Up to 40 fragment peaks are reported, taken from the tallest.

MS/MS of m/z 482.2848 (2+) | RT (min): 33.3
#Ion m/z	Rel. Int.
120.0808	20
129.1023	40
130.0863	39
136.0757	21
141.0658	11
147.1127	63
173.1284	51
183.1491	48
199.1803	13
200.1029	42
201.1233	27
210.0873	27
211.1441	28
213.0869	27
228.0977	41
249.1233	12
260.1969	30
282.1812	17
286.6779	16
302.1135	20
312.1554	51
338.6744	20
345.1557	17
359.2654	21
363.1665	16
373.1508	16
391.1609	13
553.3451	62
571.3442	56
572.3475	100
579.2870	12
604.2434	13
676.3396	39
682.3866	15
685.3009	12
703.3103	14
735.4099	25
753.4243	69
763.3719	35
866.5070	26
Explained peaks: 553.3451 y5, 682.3866 y6, 753.4243 y7, 866.5070 y8, 211.1441 b2, 282.1812 b3, 735.4099 y7-H2O, 183.1491 a2
Peptide: PLAEPLAPR (confidence 0.99)
Mods: none | Formula: C44H74N12O12 | Calculated monoisotopic mass: 962.5549 Da | Mass error: +0.1 ppm | Share of listed intensity explained: 24% | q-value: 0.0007 | Protein match: Beta-1,3-N-acetylglucosaminyltransferase lunatic fringe (LFNG, Q8NES3) | Position in protein: 105-113 | Organism: Homo sapiens | Precursor neutral mass: 962.555 Da | Residues whose order the peaks leave open: P5-R9

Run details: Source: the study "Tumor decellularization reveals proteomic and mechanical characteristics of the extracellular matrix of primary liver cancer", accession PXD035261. Species of origin: Homo sapiens. Cleaved with trypsin. Mass spectrometer Orbitrap Fusion Lumos, fragmentation HCD.